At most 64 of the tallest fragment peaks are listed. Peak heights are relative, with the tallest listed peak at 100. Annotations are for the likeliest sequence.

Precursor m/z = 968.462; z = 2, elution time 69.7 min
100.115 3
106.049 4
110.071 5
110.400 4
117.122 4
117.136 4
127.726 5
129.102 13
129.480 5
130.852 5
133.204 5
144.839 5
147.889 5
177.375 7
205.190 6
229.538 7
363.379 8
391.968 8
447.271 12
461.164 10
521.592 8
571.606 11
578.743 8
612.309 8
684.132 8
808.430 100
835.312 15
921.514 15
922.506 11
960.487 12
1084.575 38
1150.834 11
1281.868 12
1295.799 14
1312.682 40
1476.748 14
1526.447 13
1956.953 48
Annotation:
110.071,immonium H
447.271,IPVH internal
461.164,b5
612.309,y5
808.430,y7
835.312,b8-17
921.514,y8
1084.575,y9
1312.682,y11
Peptide candidates:
#1 DSGNSYDIYIPVHIQSQ (confidence 90%)
Modifications: none | Elemental formula: C85H126N22O30 | Backbone bonds with an ion: 6 of 16 | Taxon: Bos taurus | Stretches of unproven order: D1-S5, D7-I8, P11-V12, H13-Q17

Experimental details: The sample is from Bos taurus. Cell lysis, BoLA-I depletion then BoLA-DR immunoaffinity capture (ILA-21), acid elution, RP-HPLC fractionation with odd/even pooling; nanoLC-MS/MS on PepMap C18, HCD top20 on Orbitrap Fusion Lumos or Q Exactive HF-X. The peptides under study were measured in the absence of a protease digestion step.